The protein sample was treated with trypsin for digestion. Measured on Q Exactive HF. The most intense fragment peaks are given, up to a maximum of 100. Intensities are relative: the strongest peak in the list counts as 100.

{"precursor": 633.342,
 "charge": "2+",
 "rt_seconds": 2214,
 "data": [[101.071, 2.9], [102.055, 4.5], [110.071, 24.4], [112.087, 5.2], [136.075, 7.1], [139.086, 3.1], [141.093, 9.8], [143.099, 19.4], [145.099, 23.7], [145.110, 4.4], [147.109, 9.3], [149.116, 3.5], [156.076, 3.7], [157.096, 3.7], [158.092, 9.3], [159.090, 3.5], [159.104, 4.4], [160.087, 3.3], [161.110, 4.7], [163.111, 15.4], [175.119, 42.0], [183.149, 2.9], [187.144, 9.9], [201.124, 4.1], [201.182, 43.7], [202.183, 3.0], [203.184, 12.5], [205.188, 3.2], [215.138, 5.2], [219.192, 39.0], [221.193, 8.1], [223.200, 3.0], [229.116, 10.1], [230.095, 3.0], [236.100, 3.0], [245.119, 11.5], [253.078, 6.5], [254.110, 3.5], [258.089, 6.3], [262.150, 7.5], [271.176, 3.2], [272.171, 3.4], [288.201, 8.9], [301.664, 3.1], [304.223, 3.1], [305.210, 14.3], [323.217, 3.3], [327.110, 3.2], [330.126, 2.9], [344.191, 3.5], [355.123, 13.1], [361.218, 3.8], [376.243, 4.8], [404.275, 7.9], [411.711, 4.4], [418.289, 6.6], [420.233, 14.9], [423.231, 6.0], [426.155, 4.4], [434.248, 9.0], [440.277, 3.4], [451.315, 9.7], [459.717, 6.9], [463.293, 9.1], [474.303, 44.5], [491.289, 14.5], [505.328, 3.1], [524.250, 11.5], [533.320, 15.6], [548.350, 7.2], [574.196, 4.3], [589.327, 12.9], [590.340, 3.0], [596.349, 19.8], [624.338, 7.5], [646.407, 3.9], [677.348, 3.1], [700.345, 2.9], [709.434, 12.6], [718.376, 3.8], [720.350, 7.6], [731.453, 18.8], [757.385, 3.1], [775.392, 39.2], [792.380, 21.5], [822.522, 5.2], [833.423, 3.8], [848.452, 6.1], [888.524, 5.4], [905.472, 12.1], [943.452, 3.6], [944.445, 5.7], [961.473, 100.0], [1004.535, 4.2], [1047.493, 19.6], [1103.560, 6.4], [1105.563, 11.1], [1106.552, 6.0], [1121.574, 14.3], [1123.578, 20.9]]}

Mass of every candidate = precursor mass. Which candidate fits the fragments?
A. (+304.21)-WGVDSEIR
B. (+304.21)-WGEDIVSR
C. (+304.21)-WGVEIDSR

Chosen: B ((+304.21)-WGEDIVSR). Ion types: b and y; matched: 5 for A, 12 for B and 6 for C.

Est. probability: 99%
Interpreted peaks: 102.06 imm E | 112.09 imm R-17 | 158.09 y1-17 | 159.09 imm W | 175.12 y1 | 262.15 y2 | 305.21 intact tag | 344.19 y3-17 | 361.22 y3 | 463.29 a1 | 474.30 y4 | 491.29 b1 | 589.33 y5 | 624.34 precursor-18(2+) | 677.35 b3 | 718.38 y6 | 757.39 y7-18 | 775.39 y7 | 792.38 b4 | 905.47 b5 | 1004.54 b6